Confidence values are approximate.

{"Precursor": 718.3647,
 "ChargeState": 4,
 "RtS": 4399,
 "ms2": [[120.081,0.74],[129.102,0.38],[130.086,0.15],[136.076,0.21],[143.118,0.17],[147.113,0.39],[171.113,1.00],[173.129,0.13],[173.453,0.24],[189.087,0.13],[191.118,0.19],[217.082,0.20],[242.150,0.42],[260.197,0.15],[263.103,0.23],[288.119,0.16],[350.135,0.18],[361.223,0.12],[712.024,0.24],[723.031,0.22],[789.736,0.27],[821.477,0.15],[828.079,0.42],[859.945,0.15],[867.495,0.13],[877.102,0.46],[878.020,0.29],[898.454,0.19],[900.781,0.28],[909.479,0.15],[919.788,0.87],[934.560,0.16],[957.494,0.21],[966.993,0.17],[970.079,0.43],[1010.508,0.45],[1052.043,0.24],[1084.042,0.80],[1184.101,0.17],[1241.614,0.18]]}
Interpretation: IGAFDSIFSDVKDKEGFM[Oxidation]HEVELIK
How sure: very high
Close rivals: none in contention
PTMs: oxidation on M18; Theoretical neutral mass: 2869.4208 Da; Intensity explained: 74%; Backbone bonds with an ion: 13 of 24; Taxon: Sulfurospirillum multivorans; Residues whose order the peaks leave open: S6-I7, K12-M18, H19-L23
Interpreted peaks: 120.081 (imm(F)) | 129.102 (y1-H2O) | 130.086 (y1-NH3) | 143.118 (a2) | 147.113 (y1) | 171.113 (b2) | 242.150 (b3) | 260.197 (y2) | 263.103 (int. FD) | 350.135 (int. FDS) | 723.031 (y18+++) | 789.736 (y20+++) | 828.079 (y21+++) | 859.945 (y14++) | 867.495 (y7) | 877.102 (y22+++) | 900.781 (y23+++) | 909.479 (y15++) | 919.788 (y24+++) | 966.993 (y16++) | 1010.508 (y17++) | 1052.043 (y18-CH4SO++) | 1084.042 (y18++) | 1184.101 (y20++) | 1241.614 (y21++)

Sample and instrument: Organisms in this study: Sulfurospirillum multivorans and Sulfurospirillum cavolei NBRC 109482. Sample details: material: cells; extract: crude extract, short SDS gel cleanup. The enzyme used for digestion was trypsin. Spectra from Orbitrap Fusion, fragmentation method HCD.